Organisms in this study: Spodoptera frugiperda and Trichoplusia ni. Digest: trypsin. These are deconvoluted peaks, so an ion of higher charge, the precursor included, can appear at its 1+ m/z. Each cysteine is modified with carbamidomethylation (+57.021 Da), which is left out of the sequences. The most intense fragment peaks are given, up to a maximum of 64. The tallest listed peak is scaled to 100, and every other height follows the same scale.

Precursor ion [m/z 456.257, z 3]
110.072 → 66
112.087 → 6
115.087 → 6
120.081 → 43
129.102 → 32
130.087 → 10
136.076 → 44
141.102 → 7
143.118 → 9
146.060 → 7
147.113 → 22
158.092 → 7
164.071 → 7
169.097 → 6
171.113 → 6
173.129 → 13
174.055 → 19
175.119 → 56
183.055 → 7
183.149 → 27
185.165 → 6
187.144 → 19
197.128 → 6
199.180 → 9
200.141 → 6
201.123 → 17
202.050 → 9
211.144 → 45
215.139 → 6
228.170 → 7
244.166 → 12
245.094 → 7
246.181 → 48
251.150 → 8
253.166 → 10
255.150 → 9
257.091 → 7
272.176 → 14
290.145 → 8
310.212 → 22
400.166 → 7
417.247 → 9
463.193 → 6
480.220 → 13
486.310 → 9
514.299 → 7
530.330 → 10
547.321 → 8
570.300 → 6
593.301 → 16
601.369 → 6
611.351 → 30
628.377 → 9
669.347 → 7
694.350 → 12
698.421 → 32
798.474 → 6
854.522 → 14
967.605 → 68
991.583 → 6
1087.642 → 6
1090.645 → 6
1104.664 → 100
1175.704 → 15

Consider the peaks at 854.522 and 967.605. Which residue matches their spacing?
Gap: 113.083 | Match: leucine or isoleucine (L/I) | Residue mass: 113.084

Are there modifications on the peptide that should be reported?
Yes, formylation on the N-terminus.

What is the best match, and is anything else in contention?
[Formyl]-YAHLRPALLER (prob. 85%); else anything else (prob. 15%)

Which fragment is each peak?
- 110.072: H immonium
- 112.087: R-NH3 immonium
- 136.076: Y immonium
- 141.102: PA-CO internal
- 158.092: y1-NH3
- 164.071: a1
- 169.097: PA internal
- 175.119: y1
- 245.094: b2-H2O
- 251.150: HL internal
- 400.166: b3
- 417.247: y3
- 530.330: y4
- 601.369: y5
- 669.347: b5
- 698.421: y6
- 854.522: y7
- 967.605: y8
- 1087.642: y9-NH3
- 1104.664: y9
- 1175.704: y10